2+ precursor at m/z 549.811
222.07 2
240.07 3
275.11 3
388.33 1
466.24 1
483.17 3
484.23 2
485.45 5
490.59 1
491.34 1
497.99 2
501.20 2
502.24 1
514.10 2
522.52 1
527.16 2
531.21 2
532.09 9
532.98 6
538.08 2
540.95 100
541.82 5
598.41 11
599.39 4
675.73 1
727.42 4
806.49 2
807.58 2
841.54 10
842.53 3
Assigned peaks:
  275.11 y3
  598.41 y6
  727.42 y7
  841.54 y8
  485.45 y9++
  240.07 b2-H2O
  483.17 b4-H2O
  540.95 parent-H2O++
  599.39 y6 isotope
  842.53 y8 isotope
Peptide: EKNEPIIGAK (confident)
Modified residues: none
Calculated mass: 1097.6081 Da
Explained intensity: 76%
Bonds covered: 5 of 9
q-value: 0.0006
Residues the ladder does not order: P5-I7, G8-K10

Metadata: Derived from Clostridioides difficile 050-P50-2011. Recorded for this sample: material: cells (cytoplasmic proteome); genotype: wild type; treatment: low iron; dose: 0.2 µM iron; time: exponential growth phase; medium: Clostridium difficile minimal medium (CDMM). Proteins were digested with trypsin. Tandem mass spectra were obtained on LTQ Orbitrap Elite by means of CID fragmentation. Fragments were measured at unit resolution, so match them within 0.5 m/z.